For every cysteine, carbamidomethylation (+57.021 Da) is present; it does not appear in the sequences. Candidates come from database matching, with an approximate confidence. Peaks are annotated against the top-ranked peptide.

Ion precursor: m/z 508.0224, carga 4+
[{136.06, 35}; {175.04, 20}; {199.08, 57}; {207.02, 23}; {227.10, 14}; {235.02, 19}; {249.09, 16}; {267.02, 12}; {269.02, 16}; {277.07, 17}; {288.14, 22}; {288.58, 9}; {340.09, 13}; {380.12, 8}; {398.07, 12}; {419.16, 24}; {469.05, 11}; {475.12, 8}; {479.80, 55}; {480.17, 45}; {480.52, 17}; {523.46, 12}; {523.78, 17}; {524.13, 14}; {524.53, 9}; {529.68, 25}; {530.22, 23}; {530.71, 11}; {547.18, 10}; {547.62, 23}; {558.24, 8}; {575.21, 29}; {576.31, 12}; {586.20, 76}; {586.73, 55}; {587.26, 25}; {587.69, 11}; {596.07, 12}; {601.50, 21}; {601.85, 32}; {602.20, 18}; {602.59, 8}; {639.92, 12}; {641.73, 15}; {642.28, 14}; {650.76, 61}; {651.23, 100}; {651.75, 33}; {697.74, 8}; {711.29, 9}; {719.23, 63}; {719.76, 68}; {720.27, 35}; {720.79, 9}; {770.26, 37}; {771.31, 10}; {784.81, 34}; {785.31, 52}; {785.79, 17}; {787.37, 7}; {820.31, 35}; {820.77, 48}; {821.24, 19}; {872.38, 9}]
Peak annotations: 175.04 [y1 +R], 419.16 [y3 +PF], 575.21 [y4 +R], 787.37 [y6 +PD], 529.68 [y9 2+ +GLT], 586.20 [y10 2+ +L], 651.23 [y11 2+ +E], 719.76 [y12 2+ +H], 480.17 [y12 3+], 785.31 [y13 2+ +M], 523.78 [y13 3+], 820.77 [y14 2+ +A], 547.62 [y14 3+], 601.85 [y15 3+ +Y], 227.10 [b2 +IL], 199.08 [a2], 136.06 [Y immonium], 576.31 [y4 isotope]
Assignment: ILYAMHELGLTPDRPFR
Conf.: 50%
Next best: IIYAMHELGLTPDRPFR - 50%
Observed mass: 2028.060 Da

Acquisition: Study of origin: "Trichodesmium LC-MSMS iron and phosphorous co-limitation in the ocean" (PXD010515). This sample is of Trichodesmium erythraeum IMS101 origin. Experimental condition: strain: IMS101. Enzyme used for proteolysis: trypsin. The instrument in this experiment was Orbitrap Fusion. Fragment tolerance: 0.5 m/z.